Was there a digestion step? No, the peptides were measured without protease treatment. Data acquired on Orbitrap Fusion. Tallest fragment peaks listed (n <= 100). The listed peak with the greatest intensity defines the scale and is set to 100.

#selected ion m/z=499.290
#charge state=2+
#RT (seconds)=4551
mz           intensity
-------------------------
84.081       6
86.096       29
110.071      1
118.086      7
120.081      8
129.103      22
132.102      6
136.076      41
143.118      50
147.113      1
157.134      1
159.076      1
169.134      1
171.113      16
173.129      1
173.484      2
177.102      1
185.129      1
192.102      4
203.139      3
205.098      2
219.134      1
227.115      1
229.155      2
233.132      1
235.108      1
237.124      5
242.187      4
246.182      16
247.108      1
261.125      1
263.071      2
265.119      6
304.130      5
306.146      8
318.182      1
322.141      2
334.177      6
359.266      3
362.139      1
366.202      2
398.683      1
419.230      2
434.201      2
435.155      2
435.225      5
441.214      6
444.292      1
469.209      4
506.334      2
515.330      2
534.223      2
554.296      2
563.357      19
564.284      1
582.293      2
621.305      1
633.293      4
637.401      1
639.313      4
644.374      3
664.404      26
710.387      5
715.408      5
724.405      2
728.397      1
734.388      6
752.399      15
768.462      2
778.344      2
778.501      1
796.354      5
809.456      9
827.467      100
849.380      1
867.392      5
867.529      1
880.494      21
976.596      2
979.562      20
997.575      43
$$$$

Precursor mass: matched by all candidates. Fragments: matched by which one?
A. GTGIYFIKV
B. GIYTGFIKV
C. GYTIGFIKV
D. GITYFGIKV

Answer: B, GIYTGFIKV. b and y ion matches: 8 for A, 13 for B, 10 for C and 11 for D.

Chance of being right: 99%
Identified fragments:
118.09 y1
246.18 y2
359.27 y3
506.33 y4
563.36 y5
664.40 y6
827.47 y7
171.11 b2
334.18 b3
435.23 b4
639.31 b6
752.40 b7
880.49 b8
229.16 y2-NH3
809.46 y7-H2O
621.31 b6-H2O
734.39 b7-H2O
143.12 a2
724.41 a7
997.58 p
159.08 internal-TG
177.10 internal-GF-CO
205.10 internal-GF
237.12 internal-YT-CO
242.19 internal-IK
247.11 internal-YT-H2O
265.12 internal-YT
304.13 internal-YTG-H2O
306.15 internal-TGF
318.18 internal-GFI
322.14 internal-YTG
419.23 internal-TGFI
469.21 internal-YTGF
84.08 Imm-K-NH3
86.10 Imm-L/I
120.08 Imm-F
136.08 Imm-Y
Further peaks fit a co-eluting peptide: GLLAEAGVRL/2 at m/z 499.80, with y1 132.10, y4 444.29, y5 515.33, y6 644.37, y7 715.41